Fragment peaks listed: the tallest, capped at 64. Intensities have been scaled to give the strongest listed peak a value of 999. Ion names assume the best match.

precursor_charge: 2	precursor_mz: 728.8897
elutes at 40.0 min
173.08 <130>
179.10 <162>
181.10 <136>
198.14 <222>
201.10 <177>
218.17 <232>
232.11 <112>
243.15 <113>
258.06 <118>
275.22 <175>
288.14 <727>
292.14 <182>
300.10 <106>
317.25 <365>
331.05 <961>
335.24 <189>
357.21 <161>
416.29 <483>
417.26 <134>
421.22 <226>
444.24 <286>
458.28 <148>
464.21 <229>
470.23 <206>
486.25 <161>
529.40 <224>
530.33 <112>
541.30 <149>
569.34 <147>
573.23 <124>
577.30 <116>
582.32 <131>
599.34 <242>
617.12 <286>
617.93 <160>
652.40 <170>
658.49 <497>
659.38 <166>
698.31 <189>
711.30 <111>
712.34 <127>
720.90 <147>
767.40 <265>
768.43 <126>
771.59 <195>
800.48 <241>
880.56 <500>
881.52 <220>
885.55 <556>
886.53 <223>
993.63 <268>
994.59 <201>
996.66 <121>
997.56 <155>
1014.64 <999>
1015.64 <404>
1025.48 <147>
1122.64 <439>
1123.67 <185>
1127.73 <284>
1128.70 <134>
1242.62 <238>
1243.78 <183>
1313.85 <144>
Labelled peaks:
- 275.22: y2
- 652.40: y5
- 767.40: y6
- 880.56: y7
- 993.63: y8
- 1122.64: y9
- 335.24: b2
- 464.21: b3
- 577.30: b4
- 317.25: b2-18
- 179.10: a1
- 768.43: y6 isotope
- 881.52: y7 isotope
- 994.59: y8 isotope
- 1123.67: y9 isotope
Ranked matches: {"[+43.0058]-YQEILDTYIKK": "85%"}
Modifications: carbamylation on the N-terminus
Chemical formula: C67H105N15O21
Bond coverage: 6 of 10
Neutral mass: 1455.765 Da
Stretches of unproven order: Y1-Q2, T7-I9

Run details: Conditions of this sample: organism: enrichment culture (Acetobacterium wieringae and Comamonas sp.); material: cells; medium: H2/bicarbonate minimal medium; treatment: no isoprene; time: 10 days. Cleaved with trypsin. Acquisition details: instrument Orbitrap Fusion Lumos, fragmentation HCD. Fragment m/z values are accurate only to about 0.5.